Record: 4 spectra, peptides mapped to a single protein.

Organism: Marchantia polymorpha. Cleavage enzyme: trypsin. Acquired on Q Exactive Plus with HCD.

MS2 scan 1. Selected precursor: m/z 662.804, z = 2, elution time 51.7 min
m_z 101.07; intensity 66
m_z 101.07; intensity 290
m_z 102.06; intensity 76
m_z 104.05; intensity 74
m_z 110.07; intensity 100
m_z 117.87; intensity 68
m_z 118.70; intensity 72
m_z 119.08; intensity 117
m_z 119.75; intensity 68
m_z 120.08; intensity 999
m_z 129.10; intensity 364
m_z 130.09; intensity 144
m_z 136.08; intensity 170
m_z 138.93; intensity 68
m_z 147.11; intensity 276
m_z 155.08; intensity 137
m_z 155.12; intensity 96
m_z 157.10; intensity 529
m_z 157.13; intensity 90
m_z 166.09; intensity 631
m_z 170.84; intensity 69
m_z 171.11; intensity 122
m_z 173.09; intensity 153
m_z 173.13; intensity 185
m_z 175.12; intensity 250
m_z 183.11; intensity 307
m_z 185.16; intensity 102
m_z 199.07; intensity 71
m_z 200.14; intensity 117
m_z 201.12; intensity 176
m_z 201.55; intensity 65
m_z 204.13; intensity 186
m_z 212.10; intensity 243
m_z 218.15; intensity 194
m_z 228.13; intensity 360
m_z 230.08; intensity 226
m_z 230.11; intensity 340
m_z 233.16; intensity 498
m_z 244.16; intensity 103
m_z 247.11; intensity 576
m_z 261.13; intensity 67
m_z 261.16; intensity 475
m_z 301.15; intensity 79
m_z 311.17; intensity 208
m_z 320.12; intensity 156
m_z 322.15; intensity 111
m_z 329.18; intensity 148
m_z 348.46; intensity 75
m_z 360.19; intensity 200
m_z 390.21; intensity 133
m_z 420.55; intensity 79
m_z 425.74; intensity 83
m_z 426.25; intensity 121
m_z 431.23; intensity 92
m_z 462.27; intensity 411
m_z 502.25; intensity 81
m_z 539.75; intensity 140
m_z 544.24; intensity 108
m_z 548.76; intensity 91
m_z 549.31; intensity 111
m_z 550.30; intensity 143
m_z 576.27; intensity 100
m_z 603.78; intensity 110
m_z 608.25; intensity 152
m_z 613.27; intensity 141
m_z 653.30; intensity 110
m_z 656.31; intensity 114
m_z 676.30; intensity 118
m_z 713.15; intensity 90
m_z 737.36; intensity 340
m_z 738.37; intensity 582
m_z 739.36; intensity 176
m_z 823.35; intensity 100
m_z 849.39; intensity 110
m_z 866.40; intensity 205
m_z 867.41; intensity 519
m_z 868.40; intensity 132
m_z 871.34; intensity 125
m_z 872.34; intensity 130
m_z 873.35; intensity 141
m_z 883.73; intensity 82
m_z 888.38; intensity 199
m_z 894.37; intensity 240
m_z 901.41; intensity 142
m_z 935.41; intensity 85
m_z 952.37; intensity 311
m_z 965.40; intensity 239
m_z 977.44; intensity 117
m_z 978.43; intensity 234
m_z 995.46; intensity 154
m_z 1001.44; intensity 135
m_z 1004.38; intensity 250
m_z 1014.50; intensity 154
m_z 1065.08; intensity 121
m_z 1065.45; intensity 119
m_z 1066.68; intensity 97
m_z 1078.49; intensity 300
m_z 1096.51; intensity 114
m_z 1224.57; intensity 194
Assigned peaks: M immonium (104.05) | y1-H2O (129.10) | y1-NH3 (130.09) | y1 (147.11) | b2-CH4SO (183.11) | y2 (204.13) | b2 (247.11) | b3 (360.19) | y3 (390.21) | b4 (431.23) | y10²⁺ (539.75) | y11²⁺ (613.27) | y6 (676.30) | y7 (823.35) | y8 (894.37) | y9-CH4SO (901.41) | y9 (965.40) | y10-CH4SO (1014.50) | y10 (1078.49)
ID: VM(+15.99)LAAM(+15.99)GNDWGK
Confidence: 99%

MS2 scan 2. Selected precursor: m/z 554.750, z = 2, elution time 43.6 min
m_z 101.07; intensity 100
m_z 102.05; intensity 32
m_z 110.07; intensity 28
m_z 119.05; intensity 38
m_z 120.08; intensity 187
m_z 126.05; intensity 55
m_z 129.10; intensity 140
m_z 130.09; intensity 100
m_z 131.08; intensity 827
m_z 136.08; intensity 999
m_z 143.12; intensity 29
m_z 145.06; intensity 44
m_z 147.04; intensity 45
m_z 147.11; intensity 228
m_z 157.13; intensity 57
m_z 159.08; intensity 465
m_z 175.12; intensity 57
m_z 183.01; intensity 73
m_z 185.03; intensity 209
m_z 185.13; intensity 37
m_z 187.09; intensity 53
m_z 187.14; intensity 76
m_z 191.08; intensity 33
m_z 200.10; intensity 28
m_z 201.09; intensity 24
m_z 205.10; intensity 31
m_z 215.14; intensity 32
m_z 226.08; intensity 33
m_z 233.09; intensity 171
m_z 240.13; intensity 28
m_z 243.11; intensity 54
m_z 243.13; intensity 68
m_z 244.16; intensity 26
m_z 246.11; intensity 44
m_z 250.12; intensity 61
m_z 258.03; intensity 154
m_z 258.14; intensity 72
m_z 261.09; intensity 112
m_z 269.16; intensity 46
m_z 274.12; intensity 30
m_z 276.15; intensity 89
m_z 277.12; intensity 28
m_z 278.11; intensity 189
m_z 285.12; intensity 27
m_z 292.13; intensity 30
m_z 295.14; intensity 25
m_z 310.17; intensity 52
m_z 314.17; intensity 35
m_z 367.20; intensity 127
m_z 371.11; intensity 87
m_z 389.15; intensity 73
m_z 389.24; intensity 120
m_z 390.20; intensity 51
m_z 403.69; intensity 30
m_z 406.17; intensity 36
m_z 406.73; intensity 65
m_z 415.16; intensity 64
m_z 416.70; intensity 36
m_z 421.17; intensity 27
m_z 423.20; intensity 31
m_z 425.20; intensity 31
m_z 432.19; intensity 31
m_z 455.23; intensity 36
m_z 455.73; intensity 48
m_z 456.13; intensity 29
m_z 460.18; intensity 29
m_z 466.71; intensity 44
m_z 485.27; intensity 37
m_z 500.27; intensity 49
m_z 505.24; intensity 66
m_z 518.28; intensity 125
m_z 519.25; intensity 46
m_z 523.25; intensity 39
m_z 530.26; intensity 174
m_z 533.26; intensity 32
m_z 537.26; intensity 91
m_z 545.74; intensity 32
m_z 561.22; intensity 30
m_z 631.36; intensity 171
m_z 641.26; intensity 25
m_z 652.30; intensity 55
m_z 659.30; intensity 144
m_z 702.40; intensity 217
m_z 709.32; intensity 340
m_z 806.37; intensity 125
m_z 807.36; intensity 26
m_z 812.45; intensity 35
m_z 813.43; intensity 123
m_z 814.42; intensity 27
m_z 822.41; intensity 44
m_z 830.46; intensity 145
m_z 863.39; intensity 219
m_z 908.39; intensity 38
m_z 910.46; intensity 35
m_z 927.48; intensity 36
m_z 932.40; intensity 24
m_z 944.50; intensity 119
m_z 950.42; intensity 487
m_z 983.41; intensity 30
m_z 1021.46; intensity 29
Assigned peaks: E immonium (102.05) | F immonium (120.08) | y1-H2O (129.10) | y1-NH3 (130.09) | a2 (131.08) | Y immonium (136.08) | SG internal (145.06) | y1 (147.11) | b2 (159.08) | GF internal (205.10) | b3 (246.11) | SGF-H2O internal (274.12) | FE internal (277.12) | b4-H2O (285.12) | SGF internal (292.13) | y2 (310.17) | y3 (367.20) | y6²⁺ (403.69) | SGFE internal (421.17) | y7-H2O²⁺ (423.20) | b5-H2O (432.19) | y8-H2O²⁺ (466.71) | y4 (530.26) | parent-H2O²⁺ (545.74) | y5 (659.30) | y6 (806.37) | y7 (863.39) | y8 (950.42) | y9 (1021.46)
ID: SASGFEYGYK
Confidence: 99%

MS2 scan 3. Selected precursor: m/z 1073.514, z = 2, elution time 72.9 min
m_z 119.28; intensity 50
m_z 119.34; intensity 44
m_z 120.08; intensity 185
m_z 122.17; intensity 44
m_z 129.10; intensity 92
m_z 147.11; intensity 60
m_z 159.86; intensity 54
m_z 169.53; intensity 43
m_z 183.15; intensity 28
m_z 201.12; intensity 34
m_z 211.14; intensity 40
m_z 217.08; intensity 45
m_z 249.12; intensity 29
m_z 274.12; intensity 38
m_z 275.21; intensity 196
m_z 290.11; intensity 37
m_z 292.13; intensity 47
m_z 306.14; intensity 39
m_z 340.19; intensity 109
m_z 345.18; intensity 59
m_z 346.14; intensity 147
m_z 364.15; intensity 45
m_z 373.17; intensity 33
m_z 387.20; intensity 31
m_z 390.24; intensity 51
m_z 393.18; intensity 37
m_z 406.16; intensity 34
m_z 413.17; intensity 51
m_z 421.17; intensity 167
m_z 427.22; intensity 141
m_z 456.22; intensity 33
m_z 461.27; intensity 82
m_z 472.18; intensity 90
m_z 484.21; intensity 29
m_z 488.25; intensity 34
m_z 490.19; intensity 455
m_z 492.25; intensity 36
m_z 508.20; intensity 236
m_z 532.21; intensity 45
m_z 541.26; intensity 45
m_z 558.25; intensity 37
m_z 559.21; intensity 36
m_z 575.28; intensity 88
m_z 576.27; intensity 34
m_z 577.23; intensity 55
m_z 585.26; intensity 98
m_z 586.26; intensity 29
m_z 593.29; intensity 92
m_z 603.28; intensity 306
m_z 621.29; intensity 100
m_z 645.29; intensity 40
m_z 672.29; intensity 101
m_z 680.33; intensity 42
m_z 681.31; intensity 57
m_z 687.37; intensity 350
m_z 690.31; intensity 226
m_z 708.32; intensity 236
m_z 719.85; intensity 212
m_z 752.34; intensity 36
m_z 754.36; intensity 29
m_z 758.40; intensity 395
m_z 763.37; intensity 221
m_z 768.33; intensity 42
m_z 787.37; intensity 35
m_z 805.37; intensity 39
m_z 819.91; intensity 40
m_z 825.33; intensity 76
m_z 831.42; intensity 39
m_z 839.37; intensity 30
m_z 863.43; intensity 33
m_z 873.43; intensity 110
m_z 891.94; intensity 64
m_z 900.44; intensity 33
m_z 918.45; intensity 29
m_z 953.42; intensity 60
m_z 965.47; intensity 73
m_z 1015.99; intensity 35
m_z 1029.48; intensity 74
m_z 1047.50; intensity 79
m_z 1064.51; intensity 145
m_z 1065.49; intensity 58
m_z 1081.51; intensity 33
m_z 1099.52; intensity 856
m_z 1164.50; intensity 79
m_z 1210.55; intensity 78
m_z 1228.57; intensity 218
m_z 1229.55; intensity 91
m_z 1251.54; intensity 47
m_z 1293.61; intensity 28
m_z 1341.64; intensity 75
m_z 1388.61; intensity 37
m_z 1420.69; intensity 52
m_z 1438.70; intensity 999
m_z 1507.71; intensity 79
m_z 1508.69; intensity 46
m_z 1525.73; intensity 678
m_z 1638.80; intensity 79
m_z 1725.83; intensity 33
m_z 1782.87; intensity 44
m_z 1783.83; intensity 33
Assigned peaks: F immonium (120.08) | y1-H2O (129.10) | y1 (147.11) | PI-CO internal (183.15) | SI internal (201.12) | PI internal (211.14) | b2 (217.08) | TF internal (249.12) | FGS-H2O internal (274.12) | y2 (275.21) | FGS internal (292.13) | TFG internal (306.14) | PIE internal (340.19) | GSIS internal (345.18) | b3-H2O (346.14) | b3 (364.15) | y3 (390.24) | a4 (393.18) | PEDA internal (413.17) | b4 (421.17) | SPIE internal (427.22) | y4 (461.27) | b5-H2O (490.19) | b5 (508.20) | y10-H2O²⁺ (541.26) | a6 (593.29) | b6-H2O (603.28) | b6 (621.29) | a7 (680.33) | PIEPED internal (681.31) | y6 (687.37) | b7-H2O (690.31) | b7 (708.32) | y13²⁺ (719.85) | y14-H2O²⁺ (754.36) | y7 (758.40) | y14²⁺ (763.37) | b8-H2O (787.37) | b8 (805.37) | y15²⁺ (819.91) | y16²⁺ (863.43) | y8 (873.43) | y17²⁺ (891.94) | b9-H2O (900.44) | b9 (918.45) | y18²⁺ (965.47) | y19²⁺ (1015.99) | b10-H2O (1029.48) | b10 (1047.50) | parent-H2O²⁺ (1064.51) | y10-H2O (1081.51) | y10 (1099.52) | y11-H2O (1210.55) | y11 (1228.57) | y12 (1341.64) | b13 (1388.61) | y13-H2O (1420.69) | y13 (1438.70) | y14-H2O (1507.71) | y14-NH3 (1508.69) | y14 (1525.73) | y17 (1782.87)
ID: DTFGSISPIEPEDAPEADKK
Confidence: 99%

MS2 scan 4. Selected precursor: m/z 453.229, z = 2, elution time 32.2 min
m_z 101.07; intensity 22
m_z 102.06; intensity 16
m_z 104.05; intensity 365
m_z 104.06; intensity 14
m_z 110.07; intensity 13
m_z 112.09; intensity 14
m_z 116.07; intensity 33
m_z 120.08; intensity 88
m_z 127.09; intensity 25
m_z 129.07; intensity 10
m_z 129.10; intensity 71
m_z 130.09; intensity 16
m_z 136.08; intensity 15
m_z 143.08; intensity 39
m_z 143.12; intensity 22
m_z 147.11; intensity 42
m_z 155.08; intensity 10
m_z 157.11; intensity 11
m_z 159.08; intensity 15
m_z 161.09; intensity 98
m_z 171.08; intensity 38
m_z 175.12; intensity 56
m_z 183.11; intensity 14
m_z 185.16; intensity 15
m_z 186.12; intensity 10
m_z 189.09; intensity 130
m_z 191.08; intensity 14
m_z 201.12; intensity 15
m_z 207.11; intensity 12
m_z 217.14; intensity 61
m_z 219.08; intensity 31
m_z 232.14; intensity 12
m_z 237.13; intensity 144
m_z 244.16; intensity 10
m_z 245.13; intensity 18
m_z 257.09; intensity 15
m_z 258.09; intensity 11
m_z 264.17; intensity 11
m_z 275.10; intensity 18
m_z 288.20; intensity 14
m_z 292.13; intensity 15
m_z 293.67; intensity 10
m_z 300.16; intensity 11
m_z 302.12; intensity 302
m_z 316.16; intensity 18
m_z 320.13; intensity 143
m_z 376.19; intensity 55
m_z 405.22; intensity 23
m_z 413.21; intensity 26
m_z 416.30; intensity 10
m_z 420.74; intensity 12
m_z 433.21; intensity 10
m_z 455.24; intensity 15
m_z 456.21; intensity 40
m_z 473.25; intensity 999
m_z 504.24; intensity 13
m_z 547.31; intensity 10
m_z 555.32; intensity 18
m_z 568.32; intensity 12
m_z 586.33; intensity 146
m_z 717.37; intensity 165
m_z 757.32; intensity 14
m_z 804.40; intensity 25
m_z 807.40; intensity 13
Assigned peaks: M immonium (104.05) | R-NH3 immonium (112.09) | PG-CO internal (127.09) | PG internal (155.08) | y1-H2O (157.11) | a2 (161.09) | b2-H2O (171.08) | y1 (175.12) | b2 (189.09) | SM-CO internal (191.08) | ML-CO internal (217.14) | SM internal (219.08) | y2 (232.14) | y5²⁺ (237.13) | ML internal (245.13) | a3 (292.13) | y6²⁺ (293.67) | b3-H2O (302.12) | b3 (320.13) | y4 (376.19) | a4 (405.22) | b4 (433.21) | y5-H2O (455.24) | y5-NH3 (456.21) | y5 (473.25) | y6-H2O (568.32) | y6 (586.33) | y7 (717.37) | y8 (804.40)
ID: TSMLPGSGR
Confidence: 99%

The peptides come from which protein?
Uncharacterized protein (AXG93_939s1130, A0A176VP60).

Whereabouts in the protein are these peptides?
TSMLPGSGR (59-67), VMLAAMGNDWGK (111-122), SASGFEYGYK (157-166), DTFGSISPIEPEDAPEADKK (211-230).

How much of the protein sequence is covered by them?
The peptides include 51 of the 230 residues of the protein (22%).